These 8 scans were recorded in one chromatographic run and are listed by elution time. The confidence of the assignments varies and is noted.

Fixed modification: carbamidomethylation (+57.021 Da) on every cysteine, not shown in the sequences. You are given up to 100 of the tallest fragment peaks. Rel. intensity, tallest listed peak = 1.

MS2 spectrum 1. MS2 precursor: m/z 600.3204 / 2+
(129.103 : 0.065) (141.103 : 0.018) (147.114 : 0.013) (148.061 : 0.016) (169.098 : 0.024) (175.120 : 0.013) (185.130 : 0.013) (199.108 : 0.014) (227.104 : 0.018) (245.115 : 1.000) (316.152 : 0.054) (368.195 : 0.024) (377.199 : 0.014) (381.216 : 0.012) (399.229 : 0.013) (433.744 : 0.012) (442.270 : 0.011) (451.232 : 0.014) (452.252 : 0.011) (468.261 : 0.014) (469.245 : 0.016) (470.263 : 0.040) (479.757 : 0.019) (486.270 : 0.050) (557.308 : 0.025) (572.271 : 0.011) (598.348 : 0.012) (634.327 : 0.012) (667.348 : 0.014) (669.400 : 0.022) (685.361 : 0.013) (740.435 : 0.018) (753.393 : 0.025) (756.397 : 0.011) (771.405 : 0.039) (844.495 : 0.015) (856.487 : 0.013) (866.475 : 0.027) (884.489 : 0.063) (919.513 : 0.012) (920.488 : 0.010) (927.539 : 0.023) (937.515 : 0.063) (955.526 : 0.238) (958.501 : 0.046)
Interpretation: KAASQPTSLAPE, probability 90%
Mods: none
Calculated monoisotopic mass: 1198.6194 Da
Precursor error: +5.7 ppm
Share of listed intensity explained: 82%
Backbone bonds with an ion: 5 of 11
Order taken from the database: K1-Q5, P6-S8
What each peak is: 245.115 [y2] | 955.526 [b10] | 884.489 [b9] | 937.515 [b10-H2O] | 316.152 [y3] | 486.270 [b5] | 470.263 [internal PTSLA] | 771.405 [b8] | 866.475 [b9-H2O] | 753.393 [b8-H2O] | 169.098 [internal AP] | 927.539 [a10] | 227.104 [y2-H2O] | 141.103 [internal AP-CO] | 148.061 [y1] | 469.245 [b5-NH3] | 667.348 [b7-NH3] | 199.108 [internal PT] | 468.261 [b5-H2O] | 377.199 [b8-H2O++] | 399.229 [internal PTSL] | 185.130 [internal LA] | 856.487 [a9] | 433.744 [b9-H2O++]

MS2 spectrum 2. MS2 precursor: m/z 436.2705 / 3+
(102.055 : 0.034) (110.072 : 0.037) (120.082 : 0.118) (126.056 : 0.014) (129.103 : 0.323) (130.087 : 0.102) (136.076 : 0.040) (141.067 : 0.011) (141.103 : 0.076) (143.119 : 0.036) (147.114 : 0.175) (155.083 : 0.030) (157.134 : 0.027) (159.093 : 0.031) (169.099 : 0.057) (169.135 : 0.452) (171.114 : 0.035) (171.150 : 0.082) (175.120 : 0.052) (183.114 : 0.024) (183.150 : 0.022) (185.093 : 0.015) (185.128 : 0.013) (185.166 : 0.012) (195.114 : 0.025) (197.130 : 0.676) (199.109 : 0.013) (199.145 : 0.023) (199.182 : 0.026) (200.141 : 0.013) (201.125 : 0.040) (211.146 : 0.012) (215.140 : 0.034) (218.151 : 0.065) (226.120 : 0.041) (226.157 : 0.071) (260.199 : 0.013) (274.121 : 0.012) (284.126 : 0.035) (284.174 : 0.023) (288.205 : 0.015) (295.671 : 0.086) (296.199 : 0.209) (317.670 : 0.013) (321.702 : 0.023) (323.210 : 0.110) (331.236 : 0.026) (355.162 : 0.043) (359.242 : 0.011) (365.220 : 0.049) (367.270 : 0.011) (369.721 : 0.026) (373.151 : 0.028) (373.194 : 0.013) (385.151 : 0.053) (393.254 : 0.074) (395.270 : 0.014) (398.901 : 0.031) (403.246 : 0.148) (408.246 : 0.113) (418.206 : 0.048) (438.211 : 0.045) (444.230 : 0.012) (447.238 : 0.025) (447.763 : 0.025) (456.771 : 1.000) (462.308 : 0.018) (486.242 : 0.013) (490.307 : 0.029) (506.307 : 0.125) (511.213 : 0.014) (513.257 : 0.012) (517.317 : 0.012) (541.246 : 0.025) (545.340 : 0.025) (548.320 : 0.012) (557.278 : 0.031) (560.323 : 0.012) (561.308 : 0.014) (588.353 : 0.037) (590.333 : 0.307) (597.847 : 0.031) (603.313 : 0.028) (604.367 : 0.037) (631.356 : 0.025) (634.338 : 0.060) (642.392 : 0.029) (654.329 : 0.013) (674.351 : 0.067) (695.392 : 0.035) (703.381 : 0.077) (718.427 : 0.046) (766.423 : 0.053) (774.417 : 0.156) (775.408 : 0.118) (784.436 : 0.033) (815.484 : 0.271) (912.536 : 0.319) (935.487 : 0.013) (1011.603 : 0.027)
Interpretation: VPVVPPKPQFAK, probability 99%
Mods: none
Calculated monoisotopic mass: 1305.7809 Da
Precursor error: +6.7 ppm
Share of listed intensity explained: 72%
Backbone bonds with an ion: 10 of 11
Order taken from the database: P8-Q9
What each peak is: 456.771 [y8++] | 197.130 [b2] | 169.135 [a2] | 129.103 [y1-H2O] | 912.536 [y8] | 590.333 [y5] | 815.484 [y7] | 296.199 [b3] | 147.114 [y1] | 403.246 [y11+++] | 506.307 [y9++] | 120.082 [immonium F] | 408.246 [y7++] | 323.210 [internal PPK] | 130.087 [y1-NH3] | 295.671 [y5++] | 171.150 [internal VV-CO] | 393.254 [internal PVVP] | 226.157 [internal PK] | 218.151 [y2] | 365.220 [y3] | 718.427 [y6] | 226.120 [internal PQ] | 201.125 [y2-NH3] | 604.367 [y11++] | 695.392 [internal PPKPQF] | 490.307 [internal PVVPP] | 1011.603 [y9] | 195.114 [internal PP] | 183.114 [y3++] | 199.145 [internal VV] | 395.270 [b4] | 200.141 [y2-H2O] | 373.194 [internal PQF] | 548.320 [internal PPKPQ] | 444.230 [internal PQFA] | 367.270 [a4] | 359.242 [b7++]

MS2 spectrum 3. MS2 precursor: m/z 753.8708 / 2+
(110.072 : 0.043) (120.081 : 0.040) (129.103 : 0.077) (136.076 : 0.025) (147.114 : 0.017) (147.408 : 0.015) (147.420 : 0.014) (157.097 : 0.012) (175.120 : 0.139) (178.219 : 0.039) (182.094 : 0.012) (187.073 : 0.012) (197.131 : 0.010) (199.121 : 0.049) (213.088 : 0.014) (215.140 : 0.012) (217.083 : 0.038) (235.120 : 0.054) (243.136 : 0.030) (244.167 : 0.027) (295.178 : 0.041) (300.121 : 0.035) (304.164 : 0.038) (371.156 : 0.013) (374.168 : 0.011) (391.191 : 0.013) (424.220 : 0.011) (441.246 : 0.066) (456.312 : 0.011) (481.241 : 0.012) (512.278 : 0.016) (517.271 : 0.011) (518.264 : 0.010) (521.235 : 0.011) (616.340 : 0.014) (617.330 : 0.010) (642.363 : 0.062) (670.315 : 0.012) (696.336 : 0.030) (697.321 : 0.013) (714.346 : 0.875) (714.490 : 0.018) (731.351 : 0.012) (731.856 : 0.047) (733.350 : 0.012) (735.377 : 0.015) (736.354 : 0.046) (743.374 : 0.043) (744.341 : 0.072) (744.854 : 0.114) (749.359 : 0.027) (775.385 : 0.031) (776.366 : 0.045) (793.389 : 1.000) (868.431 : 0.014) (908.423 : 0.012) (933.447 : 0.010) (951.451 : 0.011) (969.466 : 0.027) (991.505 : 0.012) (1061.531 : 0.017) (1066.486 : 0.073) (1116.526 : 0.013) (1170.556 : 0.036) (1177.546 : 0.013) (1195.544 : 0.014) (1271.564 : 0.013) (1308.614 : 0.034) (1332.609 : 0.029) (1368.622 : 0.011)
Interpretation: [Acetyl]-RLEGTDPGTFSER, probability 90%
Mods: acetylation on the N-terminus
Calculated monoisotopic mass: 1505.7110 Da
Precursor error: +10.6 ppm
Share of listed intensity explained: 76%
Backbone bonds with an ion: 11 of 12
Order taken from the database: G4-T5
What each peak is: 793.389 [y7] | 714.346 [b6] | 175.120 [y1] | 744.854 [precursor-H2O++] | 1066.486 [y10] | 441.246 [b3] | 199.121 [b1] | 776.366 [y7-NH3] | 295.178 [b2-NH3] | 120.081 [immonium F] | 217.083 [internal TD] | 304.164 [y2] | 1308.614 [y12] | 775.385 [y7-H2O] | 696.336 [y6] | 243.136 [internal LE] | 1332.609 [b12] | 969.466 [b9] | 1195.544 [y11] | 868.431 [b8] | 213.088 [internal DP] | 697.321 [b6-NH3] | 1116.526 [b10] | 371.156 [internal GTDP] | 391.191 [y3] | 215.140 [internal LE-CO] | 908.423 [y8] | 481.241 [b4-NH3] | 187.073 [internal EG] | 374.168 [y3-NH3] | 951.451 [b9-H2O] | 521.235 [y4-NH3] | 424.220 [b3-NH3]

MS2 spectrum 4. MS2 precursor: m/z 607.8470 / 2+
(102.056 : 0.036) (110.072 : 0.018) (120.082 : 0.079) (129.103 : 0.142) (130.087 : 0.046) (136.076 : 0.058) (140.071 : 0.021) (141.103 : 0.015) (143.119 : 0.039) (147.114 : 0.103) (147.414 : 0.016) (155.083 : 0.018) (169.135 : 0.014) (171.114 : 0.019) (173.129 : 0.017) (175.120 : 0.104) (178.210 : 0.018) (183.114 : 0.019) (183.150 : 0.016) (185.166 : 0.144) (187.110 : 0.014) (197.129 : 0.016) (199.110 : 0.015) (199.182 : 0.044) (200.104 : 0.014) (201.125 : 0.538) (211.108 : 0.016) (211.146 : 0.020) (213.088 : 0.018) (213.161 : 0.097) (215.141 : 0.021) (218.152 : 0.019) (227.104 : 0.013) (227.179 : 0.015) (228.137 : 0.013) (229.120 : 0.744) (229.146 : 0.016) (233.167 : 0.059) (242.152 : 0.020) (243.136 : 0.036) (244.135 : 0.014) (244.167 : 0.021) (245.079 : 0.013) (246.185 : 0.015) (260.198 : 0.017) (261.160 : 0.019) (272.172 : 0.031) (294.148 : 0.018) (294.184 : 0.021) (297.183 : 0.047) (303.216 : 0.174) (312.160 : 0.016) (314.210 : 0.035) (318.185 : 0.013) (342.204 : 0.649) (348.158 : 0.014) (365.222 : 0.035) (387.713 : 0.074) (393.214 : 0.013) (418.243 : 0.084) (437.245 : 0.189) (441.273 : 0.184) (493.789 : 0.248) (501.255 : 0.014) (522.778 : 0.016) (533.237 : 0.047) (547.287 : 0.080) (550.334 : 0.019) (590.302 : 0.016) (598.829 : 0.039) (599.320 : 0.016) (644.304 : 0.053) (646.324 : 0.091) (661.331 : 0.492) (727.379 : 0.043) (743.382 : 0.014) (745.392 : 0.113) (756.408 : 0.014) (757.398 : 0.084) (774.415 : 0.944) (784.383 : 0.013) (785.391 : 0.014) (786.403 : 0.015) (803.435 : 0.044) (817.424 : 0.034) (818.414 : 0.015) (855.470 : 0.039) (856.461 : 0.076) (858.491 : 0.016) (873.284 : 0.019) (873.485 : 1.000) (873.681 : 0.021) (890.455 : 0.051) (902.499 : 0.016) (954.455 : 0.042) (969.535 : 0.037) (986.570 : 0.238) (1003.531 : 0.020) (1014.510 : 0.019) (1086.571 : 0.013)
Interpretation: DLIVINEDRK, probability 99%
Mods: none
Calculated monoisotopic mass: 1213.6667 Da
Precursor error: +10.5 ppm
Share of listed intensity explained: 78%
Backbone bonds with an ion: 9 of 9
Order taken from the database: none
What each peak is: 873.485 [y7] | 774.415 [y6] | 229.120 [b2] | 342.204 [b3] | 201.125 [a2] | 661.331 [y5] | 493.789 [y8++] | 986.570 [y8] | 437.245 [y7++] | 441.273 [b4] | 303.216 [y2] | 185.166 [internal IV-CO] | 129.103 [y1-H2O] | 147.114 [y1] | 213.161 [internal IV] | 418.243 [y3] | 547.287 [y4] | 856.461 [y7-NH3] | 387.713 [y6++] | 644.304 [y5-NH3] | 130.087 [y1-NH3] | 199.182 [internal LI-CO] | 855.470 [y7-H2O] | 969.535 [y8-NH3] | 102.056 [immonium E] | 314.210 [a3] | 550.334 [y9++] | 211.108 [b2-H2O] | 227.179 [internal LI] | 756.408 [y6-H2O] | 228.137 [internal IN] | 245.079 [internal ED]

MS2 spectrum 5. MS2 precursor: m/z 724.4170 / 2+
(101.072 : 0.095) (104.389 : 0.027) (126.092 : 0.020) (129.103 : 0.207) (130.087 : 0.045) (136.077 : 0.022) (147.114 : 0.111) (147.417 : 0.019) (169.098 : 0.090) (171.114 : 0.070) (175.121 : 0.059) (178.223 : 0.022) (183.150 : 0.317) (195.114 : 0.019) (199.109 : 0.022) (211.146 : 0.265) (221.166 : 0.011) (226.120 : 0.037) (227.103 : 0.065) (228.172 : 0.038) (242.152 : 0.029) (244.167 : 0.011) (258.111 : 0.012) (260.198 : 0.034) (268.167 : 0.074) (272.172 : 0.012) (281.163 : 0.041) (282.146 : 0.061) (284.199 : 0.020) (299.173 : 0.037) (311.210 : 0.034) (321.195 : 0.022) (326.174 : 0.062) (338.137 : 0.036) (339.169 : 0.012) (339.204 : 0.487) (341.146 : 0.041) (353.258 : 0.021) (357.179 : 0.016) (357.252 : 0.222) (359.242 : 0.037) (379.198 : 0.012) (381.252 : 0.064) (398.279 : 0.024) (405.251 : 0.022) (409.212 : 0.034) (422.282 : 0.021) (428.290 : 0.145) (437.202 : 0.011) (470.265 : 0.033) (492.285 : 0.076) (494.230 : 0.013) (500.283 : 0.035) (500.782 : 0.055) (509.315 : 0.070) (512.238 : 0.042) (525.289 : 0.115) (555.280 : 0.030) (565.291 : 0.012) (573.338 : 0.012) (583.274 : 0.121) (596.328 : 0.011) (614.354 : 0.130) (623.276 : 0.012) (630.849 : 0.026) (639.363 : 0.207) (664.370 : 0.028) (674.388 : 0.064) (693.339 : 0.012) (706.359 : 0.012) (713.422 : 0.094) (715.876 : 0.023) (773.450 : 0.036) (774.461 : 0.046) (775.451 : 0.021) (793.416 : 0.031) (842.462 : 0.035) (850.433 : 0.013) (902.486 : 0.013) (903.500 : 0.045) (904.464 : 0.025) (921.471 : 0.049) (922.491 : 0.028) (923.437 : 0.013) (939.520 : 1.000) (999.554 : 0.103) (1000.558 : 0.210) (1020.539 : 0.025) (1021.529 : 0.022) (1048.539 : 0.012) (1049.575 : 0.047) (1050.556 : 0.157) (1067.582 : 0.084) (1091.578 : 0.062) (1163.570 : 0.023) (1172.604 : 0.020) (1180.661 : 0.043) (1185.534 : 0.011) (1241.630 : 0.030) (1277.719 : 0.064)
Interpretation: [Acetyl]-KPLQPEVGEAPLK, probability 65%; else K[Acetyl]PLQPEVGEAPLK, probability 25%
Too few site-determining ions to place the modification firmly.
What each peak is (top candidate): 939.520 [y9] | 339.204 [internal PLQ] | 183.150 [internal PL-CO] | 211.146 [internal PL] | 357.252 [y3] | 129.103 [y1-H2O] | 639.363 [y12++] | 1050.556 [y10-NH3] | 428.290 [y4] | 614.354 [y6] | 583.274 [internal PEVGEA] | 525.289 [y10-H2O++] | 147.114 [y1] | 101.072 [immonium Q] | 713.422 [y7] | 169.098 [internal AP] | 1067.582 [y10] | 492.285 [b4-NH3] | 268.167 [b2] | 509.315 [b4] | 171.114 [b1] | 227.103 [internal PE] | 381.252 [b3] | 1277.719 [y12] | 326.174 [internal PEV] | 1091.578 [b10] | 1049.575 [y10-H2O] | 130.087 [y1-NH3] | 1180.661 [y11] | 512.238 [internal PEVGE] | 226.120 [internal QP] | 842.462 [y8] | 260.198 [y2] | 470.265 [y9++] | 242.152 [internal LQ] | 922.491 [y9-NH3] | 664.370 [internal PLQPEV] | 630.849 [y12-NH3++] | 1020.539 [b9] | 199.109 [internal PE-CO] | 1021.529 [b9 iso1] | 353.258 [a3] | 357.179 [internal VGEA] | 258.111 [internal GEA]

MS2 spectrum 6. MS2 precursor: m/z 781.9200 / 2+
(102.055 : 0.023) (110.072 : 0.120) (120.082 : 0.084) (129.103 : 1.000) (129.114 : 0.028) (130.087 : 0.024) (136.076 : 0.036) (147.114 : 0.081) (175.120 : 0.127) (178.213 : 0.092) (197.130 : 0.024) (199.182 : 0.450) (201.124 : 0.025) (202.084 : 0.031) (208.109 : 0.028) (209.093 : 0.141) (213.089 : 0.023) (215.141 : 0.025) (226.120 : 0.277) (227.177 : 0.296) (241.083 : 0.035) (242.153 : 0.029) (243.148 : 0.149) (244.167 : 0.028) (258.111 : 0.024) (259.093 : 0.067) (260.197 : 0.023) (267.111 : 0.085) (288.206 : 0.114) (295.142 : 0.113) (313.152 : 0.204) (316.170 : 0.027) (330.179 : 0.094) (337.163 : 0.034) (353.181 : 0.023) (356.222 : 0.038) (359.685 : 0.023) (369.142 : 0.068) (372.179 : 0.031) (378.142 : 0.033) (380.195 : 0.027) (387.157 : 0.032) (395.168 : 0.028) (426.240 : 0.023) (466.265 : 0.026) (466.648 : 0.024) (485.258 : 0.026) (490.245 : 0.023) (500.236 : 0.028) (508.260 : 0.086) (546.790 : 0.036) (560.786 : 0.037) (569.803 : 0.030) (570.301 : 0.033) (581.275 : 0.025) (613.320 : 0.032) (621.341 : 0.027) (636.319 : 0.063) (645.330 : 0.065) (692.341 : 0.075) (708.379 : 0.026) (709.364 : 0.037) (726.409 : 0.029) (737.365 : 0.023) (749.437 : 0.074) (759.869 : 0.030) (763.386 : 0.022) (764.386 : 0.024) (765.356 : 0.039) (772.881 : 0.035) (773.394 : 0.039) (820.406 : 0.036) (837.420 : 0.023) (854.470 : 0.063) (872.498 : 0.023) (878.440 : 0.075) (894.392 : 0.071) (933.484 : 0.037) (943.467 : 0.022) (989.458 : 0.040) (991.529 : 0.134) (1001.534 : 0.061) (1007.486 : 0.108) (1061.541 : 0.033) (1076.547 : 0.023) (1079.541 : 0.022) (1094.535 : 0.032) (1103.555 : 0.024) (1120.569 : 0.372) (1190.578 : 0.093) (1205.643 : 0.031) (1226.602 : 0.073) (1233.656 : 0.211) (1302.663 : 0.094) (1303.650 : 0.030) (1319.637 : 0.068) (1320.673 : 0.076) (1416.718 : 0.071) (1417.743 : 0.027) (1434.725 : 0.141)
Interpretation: unknown

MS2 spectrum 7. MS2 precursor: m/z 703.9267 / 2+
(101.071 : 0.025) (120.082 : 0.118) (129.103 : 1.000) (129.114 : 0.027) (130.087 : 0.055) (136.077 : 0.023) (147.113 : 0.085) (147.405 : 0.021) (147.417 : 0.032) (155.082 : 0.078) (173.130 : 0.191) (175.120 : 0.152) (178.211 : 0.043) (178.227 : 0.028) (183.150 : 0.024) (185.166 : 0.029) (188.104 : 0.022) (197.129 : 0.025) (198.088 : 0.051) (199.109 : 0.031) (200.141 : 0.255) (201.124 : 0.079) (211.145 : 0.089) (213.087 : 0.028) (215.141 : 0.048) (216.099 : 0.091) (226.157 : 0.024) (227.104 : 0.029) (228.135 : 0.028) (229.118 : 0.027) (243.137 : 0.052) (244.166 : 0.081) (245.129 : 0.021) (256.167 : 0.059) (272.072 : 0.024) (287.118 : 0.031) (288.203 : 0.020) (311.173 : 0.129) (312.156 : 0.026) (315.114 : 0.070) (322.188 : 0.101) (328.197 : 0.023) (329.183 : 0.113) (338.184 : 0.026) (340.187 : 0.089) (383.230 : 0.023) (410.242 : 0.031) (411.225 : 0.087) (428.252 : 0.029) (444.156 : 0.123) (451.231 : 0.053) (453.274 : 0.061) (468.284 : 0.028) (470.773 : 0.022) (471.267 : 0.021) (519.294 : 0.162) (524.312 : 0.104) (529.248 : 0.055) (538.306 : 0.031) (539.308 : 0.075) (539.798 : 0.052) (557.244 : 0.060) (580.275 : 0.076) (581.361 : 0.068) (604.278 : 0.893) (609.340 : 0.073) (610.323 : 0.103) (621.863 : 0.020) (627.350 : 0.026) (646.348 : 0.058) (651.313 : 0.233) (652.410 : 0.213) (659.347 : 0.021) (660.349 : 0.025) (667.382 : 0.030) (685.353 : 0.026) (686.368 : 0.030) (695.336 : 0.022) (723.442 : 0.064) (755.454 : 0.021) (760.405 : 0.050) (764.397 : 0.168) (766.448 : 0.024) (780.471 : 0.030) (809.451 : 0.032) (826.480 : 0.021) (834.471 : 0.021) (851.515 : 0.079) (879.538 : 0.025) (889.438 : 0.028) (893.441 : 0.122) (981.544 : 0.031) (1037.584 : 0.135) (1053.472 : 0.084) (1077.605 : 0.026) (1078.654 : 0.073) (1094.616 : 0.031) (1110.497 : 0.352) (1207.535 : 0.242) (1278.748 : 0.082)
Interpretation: no reliable match

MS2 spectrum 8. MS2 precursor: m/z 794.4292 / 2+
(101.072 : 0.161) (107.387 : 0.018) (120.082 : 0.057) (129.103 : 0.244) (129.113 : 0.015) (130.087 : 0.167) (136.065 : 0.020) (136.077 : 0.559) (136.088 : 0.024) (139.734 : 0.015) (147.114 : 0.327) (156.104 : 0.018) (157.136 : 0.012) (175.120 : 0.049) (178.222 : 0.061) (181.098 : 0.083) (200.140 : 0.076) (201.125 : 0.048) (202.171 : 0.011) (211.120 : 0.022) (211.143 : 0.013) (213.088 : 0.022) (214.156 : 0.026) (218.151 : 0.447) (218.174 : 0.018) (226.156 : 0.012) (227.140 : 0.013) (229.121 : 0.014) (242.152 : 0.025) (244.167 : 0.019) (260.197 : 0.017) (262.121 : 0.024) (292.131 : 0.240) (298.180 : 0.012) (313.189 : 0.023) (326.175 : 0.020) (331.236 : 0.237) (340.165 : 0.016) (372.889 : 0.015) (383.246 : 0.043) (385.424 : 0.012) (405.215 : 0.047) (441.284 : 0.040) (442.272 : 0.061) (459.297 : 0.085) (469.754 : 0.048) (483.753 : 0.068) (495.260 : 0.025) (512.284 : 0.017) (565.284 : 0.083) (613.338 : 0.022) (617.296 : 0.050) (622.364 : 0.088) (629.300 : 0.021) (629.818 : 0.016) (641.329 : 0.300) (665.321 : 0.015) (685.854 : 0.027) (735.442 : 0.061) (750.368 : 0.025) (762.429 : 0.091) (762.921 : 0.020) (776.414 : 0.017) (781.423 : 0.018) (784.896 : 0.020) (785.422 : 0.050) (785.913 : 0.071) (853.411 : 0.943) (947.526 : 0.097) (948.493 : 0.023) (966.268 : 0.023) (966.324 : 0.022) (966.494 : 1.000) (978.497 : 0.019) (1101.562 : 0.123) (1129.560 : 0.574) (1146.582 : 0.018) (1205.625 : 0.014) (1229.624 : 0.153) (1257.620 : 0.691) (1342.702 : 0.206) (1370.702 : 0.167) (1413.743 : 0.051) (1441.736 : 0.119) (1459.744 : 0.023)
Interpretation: [Acetyl]-LAREEPDIYQIAK, probability 80%; else none of these, probability 20%
What each peak is: 966.494 [b8] | 853.411 [b7] | 1257.620 [b10] | 1129.560 [b9] | 136.077 [immonium Y] | 218.151 [y2] | 147.114 [y1] | 641.329 [b5] | 129.103 [y1-H2O] | 292.131 [internal YQ] | 331.236 [y3] | 1342.702 [a11] | 1370.702 [b11] | 130.087 [y1-NH3] | 101.072 [immonium Q] | 1229.624 [a10] | 1101.562 [a9] | 1441.736 [b12] | 947.526 [y8] | 622.364 [y5] | 459.297 [y4] | 565.284 [b9++] | 200.140 [y2-H2O] | 785.913 [precursor-NH3++] | 483.753 [b8++] | 442.272 [y4-NH3] | 735.442 [y6] | 1413.743 [a12] | 785.422 [precursor-H2O++] | 617.296 [internal PDIYQ] | 201.125 [y2-NH3] | 405.215 [internal IYQ] | 383.246 [b3] | 441.284 [y4-H2O] | 685.854 [b11++] | 214.156 [internal QI-CO] | 242.152 [internal QI] | 495.260 [b4-NH3] | 313.189 [internal QIA] | 948.493 [b8-H2O] | 213.088 [internal PD] | 613.338 [a5] | 326.175 [internal PDI] | 156.104 [b1] | 512.284 [b4] | 129.113 [immonium R] | 1205.625 [y10] | 229.121 [internal DI] | 227.140 [b2]

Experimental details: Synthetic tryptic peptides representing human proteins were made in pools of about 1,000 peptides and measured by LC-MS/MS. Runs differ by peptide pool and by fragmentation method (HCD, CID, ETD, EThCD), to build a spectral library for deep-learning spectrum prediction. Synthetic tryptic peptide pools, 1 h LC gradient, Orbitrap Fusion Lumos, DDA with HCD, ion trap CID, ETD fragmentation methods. Sample conditions: run type: standard; material: synthetic tryptic peptide pool. Fragmentation method: HCD. Origin: chemical peptide synthesis.